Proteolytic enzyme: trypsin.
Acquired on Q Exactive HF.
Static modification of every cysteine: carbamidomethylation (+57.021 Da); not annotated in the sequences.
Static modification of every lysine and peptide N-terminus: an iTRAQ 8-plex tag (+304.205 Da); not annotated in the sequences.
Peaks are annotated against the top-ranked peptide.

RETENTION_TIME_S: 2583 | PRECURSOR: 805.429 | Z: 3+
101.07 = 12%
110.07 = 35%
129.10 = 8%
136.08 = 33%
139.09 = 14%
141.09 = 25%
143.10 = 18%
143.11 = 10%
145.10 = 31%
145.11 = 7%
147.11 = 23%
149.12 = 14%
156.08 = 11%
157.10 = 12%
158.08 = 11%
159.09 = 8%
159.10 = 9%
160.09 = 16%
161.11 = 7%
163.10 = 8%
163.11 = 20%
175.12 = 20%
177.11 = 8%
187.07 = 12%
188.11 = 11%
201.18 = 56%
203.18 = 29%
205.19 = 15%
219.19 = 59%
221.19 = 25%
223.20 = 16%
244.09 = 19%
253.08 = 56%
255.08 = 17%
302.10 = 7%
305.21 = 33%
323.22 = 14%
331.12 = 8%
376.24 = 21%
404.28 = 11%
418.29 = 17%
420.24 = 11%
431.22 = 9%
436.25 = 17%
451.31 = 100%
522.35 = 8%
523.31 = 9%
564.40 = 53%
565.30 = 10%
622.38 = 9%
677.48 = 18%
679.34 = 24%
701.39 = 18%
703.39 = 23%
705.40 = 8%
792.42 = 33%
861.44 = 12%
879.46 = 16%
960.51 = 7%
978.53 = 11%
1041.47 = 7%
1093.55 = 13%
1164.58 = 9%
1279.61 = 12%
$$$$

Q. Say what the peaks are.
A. y1 at 451.31, y2 at 564.40, b4 at 792.42, b3 at 679.34, y3 at 677.48, b1 at 436.25, b5 at 879.46, b7 at 1093.55, b9 at 1279.61, Q immonium at 101.07, b5-H2O at 861.44, b6 at 978.53, b2 at 565.30, b8 at 1164.58, int(DQS) at 331.12, b6-H2O at 960.51, int(DAD) at 302.10

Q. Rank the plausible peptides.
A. MENISVDADQSDQLLK
Confidence: 99%